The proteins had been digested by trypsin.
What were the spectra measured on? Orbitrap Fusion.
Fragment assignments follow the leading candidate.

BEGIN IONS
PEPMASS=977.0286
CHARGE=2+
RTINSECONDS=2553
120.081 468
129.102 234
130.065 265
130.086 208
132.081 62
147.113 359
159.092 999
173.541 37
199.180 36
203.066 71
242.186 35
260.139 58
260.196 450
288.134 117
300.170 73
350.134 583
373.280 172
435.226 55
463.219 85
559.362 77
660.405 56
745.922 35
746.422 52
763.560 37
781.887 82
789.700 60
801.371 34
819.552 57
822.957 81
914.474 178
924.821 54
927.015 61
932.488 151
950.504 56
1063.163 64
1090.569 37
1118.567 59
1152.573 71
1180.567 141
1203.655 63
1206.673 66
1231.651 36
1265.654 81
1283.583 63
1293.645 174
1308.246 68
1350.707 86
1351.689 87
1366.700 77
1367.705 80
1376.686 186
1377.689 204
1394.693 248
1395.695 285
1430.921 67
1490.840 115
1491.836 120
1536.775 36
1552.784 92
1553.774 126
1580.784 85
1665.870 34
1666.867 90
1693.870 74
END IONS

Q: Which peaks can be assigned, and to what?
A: {"y1 +K": 147.113, "y2 +L": 260.196, "y3 +L": 373.280, "y4 +W": 559.362, "y5 +T": 660.405, "y12": 1490.840, "y12++": 745.922, "b2 +SD": 203.066, "b3 +F": 350.134, "b4 +I": 463.219, "b10": 1180.567, "b11 +L": 1293.645, "b12 +T": 1394.693, "b13 +W": 1580.784, "b14 +L": 1693.870, "y1-H2O": 129.102, "y1-NH3": 130.086, "y2-H2O": 242.186, "b12-H2O": 1376.686, "b13-H2O++": 781.887, "a4": 435.226, "a10": 1152.573, "a11": 1265.654, "a12": 1366.700, "a13": 1552.784, "a14": 1665.870, "TW-CO internal": 260.139, "TW internal": 288.134, "WL internal": 300.170, "immonium F": 120.081, "immonium W": 159.092, "y12++ isotope": 746.422, "a12 isotope": 1367.705, "b12-H2O isotope": 1377.689, "b12 isotope": 1395.695, "y12 isotope": 1491.836}

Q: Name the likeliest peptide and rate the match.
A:
  SDFIPYRDSVLTWLLK [0.99]

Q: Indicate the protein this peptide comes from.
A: Kinesin-like protein KIF1C (KIF1C, O43896), residues 295 to 310.

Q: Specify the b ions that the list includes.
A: b2, b3, b4, b10, b11, b12, b13 and b14.

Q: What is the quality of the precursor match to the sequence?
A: The theoretical m/z is 977.0277, which gives an error of +1.0 ppm.